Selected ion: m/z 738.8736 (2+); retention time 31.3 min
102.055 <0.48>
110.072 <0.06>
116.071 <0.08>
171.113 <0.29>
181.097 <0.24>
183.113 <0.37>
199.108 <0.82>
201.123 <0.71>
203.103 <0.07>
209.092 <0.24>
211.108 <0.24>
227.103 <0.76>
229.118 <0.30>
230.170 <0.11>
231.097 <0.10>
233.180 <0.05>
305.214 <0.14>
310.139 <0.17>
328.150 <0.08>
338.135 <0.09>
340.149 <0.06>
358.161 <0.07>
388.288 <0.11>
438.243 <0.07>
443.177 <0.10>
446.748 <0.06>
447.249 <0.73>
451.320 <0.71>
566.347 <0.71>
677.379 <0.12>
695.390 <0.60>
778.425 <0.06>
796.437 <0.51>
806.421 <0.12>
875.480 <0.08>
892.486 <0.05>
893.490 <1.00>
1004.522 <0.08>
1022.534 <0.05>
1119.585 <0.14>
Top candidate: EVEPEPTEDK(+304.21)
Estimated confidence: 99%
Mods: a TMTpro tag on K10; Chemical formula: C57[13C]7H102N12[15N]2O25; Monoisotopic mass: 1475.7316 Da; Precursor mass error: +0.7 ppm; Intensity explained: 90%; Cleavages seen: 8 of 9; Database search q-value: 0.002; Source protein: Eukaryotic translation initiation factor 2 subunit 2 (EIF2S2, P20042); Neutral mass: 1475.733 Da
Peak annotations: 893.490 = y5; 199.108 = int PT; 227.103 = int EP; 447.249 = y5^2; 451.320 = y1; 201.123 = a2; 566.347 = y2; 695.390 = y3; 796.437 = y4; 102.055 = a1; 229.118 = b2; 171.113 = int PT-28; 211.108 = b2-18; 209.092 = int EP-18; 181.097 = int PT-18; 310.139 = int EPT-18; 305.214 = whole tag; 1119.585 = y7; 677.379 = y3-18; 443.177 = int PTED; 231.097 = int TE; 1004.522 = y6-18; 875.480 = y5-18; 328.150 = int EPT; 438.243 = y5-18^2; 358.161 = b3; 203.103 = int TE-28; 778.425 = y4-18; 340.149 = b3-18; 1022.534 = y6

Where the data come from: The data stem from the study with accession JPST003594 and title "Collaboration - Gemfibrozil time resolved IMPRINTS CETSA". The analysed material came from Homo sapiens. The sample: strain: PC3; fraction: 8. Digestion enzyme: trypsin. Recorded with HCD fragmentation (instrument: Q Exactive).